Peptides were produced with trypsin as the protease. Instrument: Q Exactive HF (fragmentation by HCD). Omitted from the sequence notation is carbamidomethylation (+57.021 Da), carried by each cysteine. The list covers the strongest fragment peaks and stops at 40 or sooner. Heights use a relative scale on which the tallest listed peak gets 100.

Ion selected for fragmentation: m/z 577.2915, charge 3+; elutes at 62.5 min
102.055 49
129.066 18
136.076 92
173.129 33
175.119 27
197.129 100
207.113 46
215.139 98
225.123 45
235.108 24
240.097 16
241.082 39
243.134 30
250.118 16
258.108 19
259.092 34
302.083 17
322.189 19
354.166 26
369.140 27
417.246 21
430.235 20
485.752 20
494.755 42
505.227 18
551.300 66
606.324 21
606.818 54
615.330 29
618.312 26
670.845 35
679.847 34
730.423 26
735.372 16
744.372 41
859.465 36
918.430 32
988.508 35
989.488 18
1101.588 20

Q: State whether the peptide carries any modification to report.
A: No.

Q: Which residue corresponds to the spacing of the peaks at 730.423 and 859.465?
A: Here the gap is 129.042, a match for glutamate (E) with its residue mass of 129.043.

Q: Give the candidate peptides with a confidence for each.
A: ELEEQLEEANKLER - 0.99

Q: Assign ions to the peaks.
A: 102.06: a1; 175.12: y1; 215.14: a2; 225.12: b2-H2O; 240.10: int. EQ-H2O; 241.08: int. EE-H2O; 243.13: b2; 258.11: int. EQ; 259.09: int. EE; 354.17: b3-H2O; 417.25: y3; 430.24: y7²⁺; 485.75: y8-H2O²⁺; 494.76: y8²⁺; 551.30: y9²⁺; 606.32: y10-H2O²⁺; 606.82: y10-NH3²⁺; 615.33: y10²⁺; 670.85: y11-H2O²⁺; 679.85: y11²⁺; 730.42: y6; 735.37: y12-H2O²⁺; 744.37: y12²⁺; 859.47: y7; 988.51: y8; 1101.59: y9

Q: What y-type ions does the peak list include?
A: y1, y3, y6, y7, y8, y9, y10, y11 and y12.

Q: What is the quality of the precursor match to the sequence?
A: Calculated m/z: 577.2916; error: -0.2 ppm.